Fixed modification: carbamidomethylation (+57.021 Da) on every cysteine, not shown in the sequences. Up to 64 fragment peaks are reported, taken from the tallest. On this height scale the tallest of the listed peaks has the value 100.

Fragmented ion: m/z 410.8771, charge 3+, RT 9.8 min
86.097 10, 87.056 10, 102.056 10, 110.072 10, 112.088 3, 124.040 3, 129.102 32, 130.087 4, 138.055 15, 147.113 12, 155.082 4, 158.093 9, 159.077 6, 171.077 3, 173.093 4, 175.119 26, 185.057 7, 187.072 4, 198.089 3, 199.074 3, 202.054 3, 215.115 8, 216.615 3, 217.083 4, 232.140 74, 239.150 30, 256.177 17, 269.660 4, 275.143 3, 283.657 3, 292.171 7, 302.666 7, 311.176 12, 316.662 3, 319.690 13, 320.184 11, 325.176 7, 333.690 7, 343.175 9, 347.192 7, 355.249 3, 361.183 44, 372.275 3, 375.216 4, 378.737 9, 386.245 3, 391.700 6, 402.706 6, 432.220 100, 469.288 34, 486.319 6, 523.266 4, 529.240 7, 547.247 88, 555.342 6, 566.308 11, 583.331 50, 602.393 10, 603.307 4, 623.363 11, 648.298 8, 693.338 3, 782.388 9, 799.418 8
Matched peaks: y1 +R at 175.119; y2 +G at 232.140; y3 +E at 361.183; y4 +A at 432.220; y4^2 at 216.615; y5 +D at 547.247; y6 +T at 648.298; b2 +VR at 256.177; b3 +V at 355.249; b4 +N at 469.288; b5 +N at 583.331; b5^2 at 292.171; y1-NH3 at 158.093; y2-NH3 at 215.115; y3-H2O at 343.175; y5-H2O at 529.240; b2-NH3 at 239.150; b5-NH3 at 566.308; b5-NH3^2 at 283.657; b6-H2O^2 at 333.690; DA-CO internal at 159.077; DA internal at 187.072; TD internal at 217.083; Imm-N at 87.056; Imm-E at 102.056; Imm-R-NH3 at 112.088
Assignment: VRVNNTDAEGR (prob. 99%)
Molecular formula: C48H83N19O19 | Bond coverage: 9 of 10 | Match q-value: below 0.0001 | Neutral mass: 1229.609 Da | Residues the ladder does not order: V1-R2

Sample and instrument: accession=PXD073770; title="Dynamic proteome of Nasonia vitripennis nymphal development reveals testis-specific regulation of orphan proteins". This sample is of Nasonia vitripennis origin. The digestion used trypsin. Instrument used: Q Exactive HF.